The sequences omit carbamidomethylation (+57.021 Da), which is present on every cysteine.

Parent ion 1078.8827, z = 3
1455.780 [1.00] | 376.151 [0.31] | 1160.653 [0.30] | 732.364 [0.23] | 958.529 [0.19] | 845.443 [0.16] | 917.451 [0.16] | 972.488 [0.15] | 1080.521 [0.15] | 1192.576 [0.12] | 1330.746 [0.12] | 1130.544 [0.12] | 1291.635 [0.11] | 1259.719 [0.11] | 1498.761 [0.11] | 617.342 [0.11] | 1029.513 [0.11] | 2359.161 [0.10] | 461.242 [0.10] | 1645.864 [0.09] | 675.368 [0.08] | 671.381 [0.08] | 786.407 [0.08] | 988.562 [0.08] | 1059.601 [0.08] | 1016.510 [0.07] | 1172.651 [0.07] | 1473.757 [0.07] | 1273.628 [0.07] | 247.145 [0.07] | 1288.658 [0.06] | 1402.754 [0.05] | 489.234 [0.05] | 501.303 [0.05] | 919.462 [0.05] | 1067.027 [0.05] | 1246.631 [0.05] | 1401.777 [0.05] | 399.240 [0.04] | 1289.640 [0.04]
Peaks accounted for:
- y5+, 617.34
- y6+ +D, 732.36
- y7+ +L, 845.44
- y8+ +L, 958.53
- y10+ +TL, 1172.65
- y13+ +PAD, 1455.78
- b9+, 972.49
- b10+ +G, 1029.51
- b11+ +Y, 1192.58
- b12+ +V, 1291.64
- b12-H2O+, 1273.63
- internal PYD, 376.15
- internal PYDI, 489.23
Best match: VVQCSDLGLGYVPYDIPADTLLLDLQSNR
Match confidence: good, 90%
Mods: only the fixed ones | Precursor mass error: -0.5 ppm | Bond coverage: 10 of 28 | Taxon: Danio rerio | Measured neutral mass: 3233.626 Da

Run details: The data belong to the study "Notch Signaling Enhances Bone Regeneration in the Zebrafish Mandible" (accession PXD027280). In terms of species, the sample is from Danio rerio. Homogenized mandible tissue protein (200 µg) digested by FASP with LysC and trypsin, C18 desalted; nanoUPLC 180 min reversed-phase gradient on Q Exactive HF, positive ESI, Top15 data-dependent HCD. Sample details: material: regenerating mandible tissue. Protease used: trypsin. MS used: Q Exactive HF. Processing: isotope clusters collapsed and converted to charge 1; other peaks left as measured.